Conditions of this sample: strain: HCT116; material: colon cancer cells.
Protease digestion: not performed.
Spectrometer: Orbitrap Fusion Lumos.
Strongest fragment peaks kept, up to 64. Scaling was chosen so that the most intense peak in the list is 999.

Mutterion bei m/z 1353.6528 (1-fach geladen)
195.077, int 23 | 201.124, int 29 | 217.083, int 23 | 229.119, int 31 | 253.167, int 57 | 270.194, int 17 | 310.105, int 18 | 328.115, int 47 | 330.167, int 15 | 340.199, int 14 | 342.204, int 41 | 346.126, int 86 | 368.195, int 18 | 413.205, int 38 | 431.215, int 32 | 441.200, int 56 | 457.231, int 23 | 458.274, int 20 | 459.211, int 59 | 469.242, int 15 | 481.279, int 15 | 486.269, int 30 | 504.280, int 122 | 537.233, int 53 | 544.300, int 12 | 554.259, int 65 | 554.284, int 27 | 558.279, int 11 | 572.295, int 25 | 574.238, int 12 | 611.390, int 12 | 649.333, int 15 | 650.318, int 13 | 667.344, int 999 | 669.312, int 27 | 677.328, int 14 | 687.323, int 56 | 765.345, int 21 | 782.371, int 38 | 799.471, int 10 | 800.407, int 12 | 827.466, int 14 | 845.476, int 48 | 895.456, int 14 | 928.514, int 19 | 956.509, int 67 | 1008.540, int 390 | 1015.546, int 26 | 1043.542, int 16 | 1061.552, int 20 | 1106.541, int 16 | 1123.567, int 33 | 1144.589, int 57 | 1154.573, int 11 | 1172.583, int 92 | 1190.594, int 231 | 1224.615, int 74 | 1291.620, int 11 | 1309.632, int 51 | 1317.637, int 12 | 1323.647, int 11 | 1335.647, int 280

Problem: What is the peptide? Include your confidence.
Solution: ETDLLDIRSEY
Confidence: secure
Also possible: none

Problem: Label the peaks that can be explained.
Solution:
| m/z | ion |
|---|---|
| 201.124 | internal-DL-CO |
| 217.083 | internal-TD |
| 229.119 | internal-DL |
| 270.194 | internal-IR |
| 330.167 | internal-TDL |
| 342.204 | internal-DLL |
| 346.126 | b3+ |
| 431.215 | a4+ |
| 457.231 | internal-DLLD |
| 459.211 | b4+ |
| 486.269 | internal-IRSE |
| 544.300 | a5+ |
| 554.259 | y4+ |
| 554.284 | b5-H2O+ |
| 572.295 | b5+ |
| 649.333 | y5-H2O+ |
| 650.318 | y5-NH3+ |
| 667.344 | y5+ |
| 669.312 | b6-H2O+ |
| 687.323 | b6+ |
| 765.345 | y6-NH3+ |
| 782.371 | y6+ |
| 800.407 | b7+ |
| 895.456 | y7+ |
| 928.514 | a8+ |
| 956.509 | b8+ |
| 1008.540 | y8+ |
| 1015.546 | a9+ |
| 1043.542 | b9+ |
| 1106.541 | y9-NH3+ |
| 1123.567 | y9+ |
| 1144.589 | a10+ |
| 1154.573 | b10-H2O+ |
| 1172.583 | b10+ |
| 1224.615 | y10+ |
| 1335.647 | p-H2O+ |

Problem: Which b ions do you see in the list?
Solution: b3, b4, b5, b6, b7, b8, b9 and b10.